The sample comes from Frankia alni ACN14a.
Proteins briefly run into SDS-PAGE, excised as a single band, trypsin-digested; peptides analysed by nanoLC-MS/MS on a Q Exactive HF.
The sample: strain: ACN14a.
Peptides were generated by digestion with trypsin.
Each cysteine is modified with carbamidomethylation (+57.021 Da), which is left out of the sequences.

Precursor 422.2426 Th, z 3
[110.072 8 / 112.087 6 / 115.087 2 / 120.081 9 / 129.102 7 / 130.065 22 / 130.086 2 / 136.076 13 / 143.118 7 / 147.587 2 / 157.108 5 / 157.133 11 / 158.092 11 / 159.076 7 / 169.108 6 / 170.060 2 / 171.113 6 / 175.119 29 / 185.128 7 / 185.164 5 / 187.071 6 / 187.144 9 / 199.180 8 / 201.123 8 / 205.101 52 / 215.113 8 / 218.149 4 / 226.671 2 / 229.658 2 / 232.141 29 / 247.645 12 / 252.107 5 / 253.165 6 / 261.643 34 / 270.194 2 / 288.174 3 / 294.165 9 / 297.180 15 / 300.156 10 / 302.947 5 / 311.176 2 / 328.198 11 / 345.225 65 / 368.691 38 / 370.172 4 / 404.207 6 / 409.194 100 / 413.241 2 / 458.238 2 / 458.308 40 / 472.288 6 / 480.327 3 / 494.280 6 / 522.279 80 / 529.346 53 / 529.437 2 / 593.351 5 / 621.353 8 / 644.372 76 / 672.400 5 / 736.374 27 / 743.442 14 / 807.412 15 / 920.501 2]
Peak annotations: 409.194 [b3] | 522.279 [b4] | 644.372 [y6] | 345.225 [y3] | 529.346 [y5] | 205.101 [b3++] | 458.308 [y4] | 368.691 [b6++] | 261.643 [b4++] | 175.119 [y1] | 232.141 [y2] | 736.374 [b6] | 807.412 [b7] | 743.442 [y7] | 157.133 [internal-AL-CO] | 158.092 [y1-NH3] | 328.198 [y3-NH3] | 300.156 [internal-DAL] | 294.165 [b2] | 215.113 [y2-NH3] | 110.072 [imm. H] | 621.353 [b5] | 185.128 [internal-AL] | 159.076 [internal-DA-CO] | 143.118 [internal-LG-CO] | 171.113 [internal-LG] | 404.207 [b7++] | 187.071 [internal-DA] | 112.087 [imm. R-NH3] | 494.280 [a4] | 157.108 [y1-H2O] | 593.351 [a5] | 147.587 [b2++] | 229.658 [y4++] | 920.501 [b8] | 311.176 [b5++] | 413.241 [internal-DALL]
Matches:
#1 RHDLVDALLGR (prob. 99%)
Elemental formula: C54H93N19O16 | Monoisotopic mass: 1263.7048 Da | Share of listed intensity explained: 82% | Bond coverage: 9 of 10 | Protein: Transcriptional regulator of the TetR family (FRAAL3879, Q0RIZ3) | Residues: 56-66 | Species: Frankia alni | Measured neutral mass: 1263.706 Da | Order taken from the database: R1-H2